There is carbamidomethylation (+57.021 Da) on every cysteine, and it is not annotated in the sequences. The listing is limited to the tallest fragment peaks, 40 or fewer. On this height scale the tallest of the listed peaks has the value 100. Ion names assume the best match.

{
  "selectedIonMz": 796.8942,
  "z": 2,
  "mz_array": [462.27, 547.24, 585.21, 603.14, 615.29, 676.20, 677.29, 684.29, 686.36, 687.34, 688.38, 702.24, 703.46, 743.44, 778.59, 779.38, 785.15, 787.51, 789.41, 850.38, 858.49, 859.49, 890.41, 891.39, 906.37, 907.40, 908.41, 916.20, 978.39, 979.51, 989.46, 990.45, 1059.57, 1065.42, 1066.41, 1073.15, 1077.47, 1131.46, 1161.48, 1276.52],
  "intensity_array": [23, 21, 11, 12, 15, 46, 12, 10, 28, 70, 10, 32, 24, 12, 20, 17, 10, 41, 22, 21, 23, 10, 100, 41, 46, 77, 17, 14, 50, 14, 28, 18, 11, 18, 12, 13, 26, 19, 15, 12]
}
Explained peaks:
462.27	y4
687.34	y6 +PQ
850.38	y7 +Y
907.40	y8 +G
978.39	y9 +A
1077.47	y10 +V
676.20	y12²⁺ +CI
615.29	b5
686.36	b6 +A
743.44	b7 +G
906.37	b8 +Y
1131.46	b10 +PQ
890.41	y8-NH3
787.51	parent-H2O²⁺
688.38	y6 isotope
891.39	y8-NH3 isotope
908.41	y8 isotope
979.51	y9 isotope
Proposed sequence: LECIVAGYPQPSMK
P(correct): 99%
Lower-ranked matches: none in contention
Molecular formula: C70H113N17O21S2; Error: +0.0 ppm; Intensity explained: 64%; Backbone bonds with an ion: 7 of 13; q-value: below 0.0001; Order not shown by the fragments: L1-E2, C3-I4, P9-Q10, P11-K14

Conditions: Sample origin: Magallana gigas. Sample details: material: gill mitochondria; extract: phosphoprotein-enriched mitochondrial proteins. The protein sample was treated with trypsin for digestion. Fragment m/z values are accurate only to about 0.5.